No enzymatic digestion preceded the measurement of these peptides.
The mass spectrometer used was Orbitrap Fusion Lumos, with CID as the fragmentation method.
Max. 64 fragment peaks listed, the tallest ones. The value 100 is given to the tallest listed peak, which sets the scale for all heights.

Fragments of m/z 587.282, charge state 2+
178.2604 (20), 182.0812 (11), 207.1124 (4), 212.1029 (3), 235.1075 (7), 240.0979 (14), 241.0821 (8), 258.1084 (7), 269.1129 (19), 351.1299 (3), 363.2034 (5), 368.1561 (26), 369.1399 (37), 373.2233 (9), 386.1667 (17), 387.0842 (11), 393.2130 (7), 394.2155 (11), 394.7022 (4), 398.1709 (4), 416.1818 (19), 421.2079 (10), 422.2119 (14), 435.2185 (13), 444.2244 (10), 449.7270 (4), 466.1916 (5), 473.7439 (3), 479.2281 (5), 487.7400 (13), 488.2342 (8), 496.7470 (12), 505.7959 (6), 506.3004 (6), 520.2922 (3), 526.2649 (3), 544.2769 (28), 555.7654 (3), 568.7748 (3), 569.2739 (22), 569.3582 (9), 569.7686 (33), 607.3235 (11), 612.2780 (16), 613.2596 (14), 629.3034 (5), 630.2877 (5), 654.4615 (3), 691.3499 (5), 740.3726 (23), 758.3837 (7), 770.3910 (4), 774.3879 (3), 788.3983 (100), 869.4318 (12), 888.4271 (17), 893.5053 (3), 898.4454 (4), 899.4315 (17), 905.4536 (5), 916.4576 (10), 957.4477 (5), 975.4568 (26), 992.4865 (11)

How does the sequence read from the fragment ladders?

With a charge of 2+, the precursor at m/z 587.282 amounts to 1172.549 Da as a neutral molecule.

y fragments, read from the C-terminus, starting with one water and one proton (19.018):
y1 182.0812: +163.0634 = Y
y2 269.1129: +87.0317 = S
y3 416.1818: +147.0689 = F
y4 544.2769: +128.0951 = K
y5 691.3499: +147.0730 = F
y6 788.3983: +97.0484 = P
y7 916.4576: +128.0593 = Q
From the final y ion to the whole peptide (MH+): 257.10 = perhaps A + W, or E + Q (order unknown)

The b series is read from the N-terminus and starts from a proton (1.007):
b2 258.1084: +257.1011 = perhaps A + W, or E + Q (order unknown)
b3 386.1667: +128.0583 = Q
b5 630.2877: +244.1210 = perhaps F + P, or L/I + M (order unknown)
b6 758.3837: +128.0960 = K
b7 905.4536: +147.0699 = F
b8 992.4865: +87.0329 = S
From: last b ion; to: whole peptide (MH+ - H2O); difference: 163.06 = Y

These steps get as far as [257.1011 Da]QPFKFSY, leaving the gaps open.

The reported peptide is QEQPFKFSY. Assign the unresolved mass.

QE weighs 257.101, for the gap of 257.1011.
The whole peptide comes to 1172.550 Da, against 1172.549 measured.

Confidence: 99%
Assigned peaks: y6 788.3983; b3-17 369.1399; y4 544.2769; b3-18 368.1561; b8-17 975.4568; b6-18 740.3726; y3 416.1818; y2 269.1129; y7-17 899.4315; b7-17 888.4271; b3 386.1667; b5-18 612.2780; b5-17 613.2596; b2-18 240.0979; b8-18^2 487.7400; b8^2 496.7470; int. PFKFS 607.3235; b8 992.4865; y1 182.0812; b7-18^2 444.2244; y7 916.4576; int. PFK 373.2233; b8-17^2 488.2342; b2-17 241.0821; int. FS 235.1075; b2 258.1084; b6 758.3837; b7 905.4536; y5 691.3499; b5 630.2877; int. KFS 363.2034; b4-17 466.1916; y6-18 770.3910; y7-18^2 449.7270; y3-18 398.1709; y6^2 394.7022; int. FS-28 207.1124; y7-18 898.4454; y4-18 526.2649; int. PFKF 520.2922